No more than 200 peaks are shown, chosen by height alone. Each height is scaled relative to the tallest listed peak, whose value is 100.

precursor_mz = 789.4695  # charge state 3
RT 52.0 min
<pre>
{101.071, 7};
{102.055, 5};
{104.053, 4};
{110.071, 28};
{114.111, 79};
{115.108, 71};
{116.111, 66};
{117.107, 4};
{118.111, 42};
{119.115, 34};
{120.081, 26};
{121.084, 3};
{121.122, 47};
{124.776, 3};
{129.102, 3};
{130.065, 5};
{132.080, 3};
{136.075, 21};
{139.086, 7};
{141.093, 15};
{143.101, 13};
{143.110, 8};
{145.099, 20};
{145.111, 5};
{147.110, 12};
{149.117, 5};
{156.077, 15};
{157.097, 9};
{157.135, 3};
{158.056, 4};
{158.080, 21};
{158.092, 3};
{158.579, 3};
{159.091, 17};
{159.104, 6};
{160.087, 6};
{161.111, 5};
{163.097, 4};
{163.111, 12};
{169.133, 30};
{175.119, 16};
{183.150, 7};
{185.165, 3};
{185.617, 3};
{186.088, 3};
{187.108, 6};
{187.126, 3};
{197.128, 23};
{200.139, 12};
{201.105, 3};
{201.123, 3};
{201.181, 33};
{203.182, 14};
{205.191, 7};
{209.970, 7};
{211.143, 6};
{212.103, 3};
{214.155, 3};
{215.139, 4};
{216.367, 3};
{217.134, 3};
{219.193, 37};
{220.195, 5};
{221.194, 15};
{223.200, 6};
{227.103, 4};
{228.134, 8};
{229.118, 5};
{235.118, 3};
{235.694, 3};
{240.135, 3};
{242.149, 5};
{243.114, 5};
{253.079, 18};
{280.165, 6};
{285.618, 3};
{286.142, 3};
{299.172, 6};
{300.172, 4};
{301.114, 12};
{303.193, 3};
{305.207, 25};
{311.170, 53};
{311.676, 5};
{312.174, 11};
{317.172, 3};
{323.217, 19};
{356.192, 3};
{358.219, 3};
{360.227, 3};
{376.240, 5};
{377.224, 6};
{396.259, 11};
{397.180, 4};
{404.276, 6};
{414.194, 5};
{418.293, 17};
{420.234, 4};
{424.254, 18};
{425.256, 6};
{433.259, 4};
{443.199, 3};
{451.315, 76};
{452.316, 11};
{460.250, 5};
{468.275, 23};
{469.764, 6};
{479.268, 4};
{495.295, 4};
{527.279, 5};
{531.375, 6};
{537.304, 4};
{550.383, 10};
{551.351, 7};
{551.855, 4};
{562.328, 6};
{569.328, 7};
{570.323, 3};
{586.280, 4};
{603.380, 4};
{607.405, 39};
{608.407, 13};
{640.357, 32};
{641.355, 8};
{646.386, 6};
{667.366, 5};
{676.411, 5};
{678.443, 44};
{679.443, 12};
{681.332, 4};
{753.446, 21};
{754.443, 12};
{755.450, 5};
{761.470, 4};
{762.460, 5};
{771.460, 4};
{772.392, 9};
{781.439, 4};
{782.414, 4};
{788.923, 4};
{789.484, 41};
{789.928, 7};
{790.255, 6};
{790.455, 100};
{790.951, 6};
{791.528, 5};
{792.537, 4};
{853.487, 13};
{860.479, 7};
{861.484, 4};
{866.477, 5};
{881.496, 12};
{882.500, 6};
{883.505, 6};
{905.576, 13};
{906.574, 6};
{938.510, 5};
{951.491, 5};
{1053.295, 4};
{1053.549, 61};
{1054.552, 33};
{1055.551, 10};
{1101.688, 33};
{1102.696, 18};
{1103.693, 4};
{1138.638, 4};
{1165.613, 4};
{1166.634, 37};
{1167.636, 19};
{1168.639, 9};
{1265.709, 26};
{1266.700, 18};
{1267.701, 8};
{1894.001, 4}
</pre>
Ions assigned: y1 +K(+304.21) (451.315); y2 +V (550.383); y3 +G (607.405); y4 +A (678.443); y5 +I (791.528); y6 +N (905.576); y8 +PV (1101.688); y8^2 (551.351); b1 +(+304.21)-Y (468.275); b2 +T (569.328); b3 +A (640.357); b4 +L (753.446); b5 +Q (881.496); b6 +G (938.510); b7 +D (1053.549); b8 +L (1166.634); b9 +V (1265.709); a8 (1138.638); internal-AGV (228.134); internal-IAG (242.149); internal-LQG (299.172); internal-QGD (301.114); internal-PVN (311.170); internal-NIAG (356.192); internal-LQGD (414.194); internal-PVNI (424.254); internal-PVNIA (495.295); Q immonium (101.071); Y immonium (136.075); reporter (114.111); reporter (115.108); reporter (116.111); reporter (117.107); reporter (118.111); reporter (119.115); reporter (121.122); internal-PVN 13C (312.174); internal-PVNI 13C (425.256); y1 13C (452.316); y8^2 13C (551.855); y3 13C (608.407); b3 13C (641.355); y4 13C (679.443); b4 13C (754.443); b4 13C2 (755.450); y5 13C (792.537); b5 13C (882.500); b5 13C2 (883.505); y6 13C (906.574); b7 13C (1054.552); b7 13C2 (1055.551); y8 13C (1102.696); y8 13C2 (1103.693); b8 13C (1167.636); b8 13C2 (1168.639)
Proposed peptides:
1. (+304.21)-YTALQGDLVPVNIAGVK(+304.21) - 0.99
Modifications: an iTRAQ 8-plex tag on the N-terminus and an iTRAQ 8-plex tag on K17 | Calculated monoisotopic mass: 2365.3831 Da | Precursor error: +1.5 ppm | Explained intensity: 52% | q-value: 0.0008 | Observed mass: 2365.387 Da

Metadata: Species of origin: Penaeus vannamei. Recorded for this sample: material: hepatopancreas; treatment: white spot syndrome virus infection; time: 12 h post infection. Digestion protease: trypsin. Spectra from Q Exactive HF.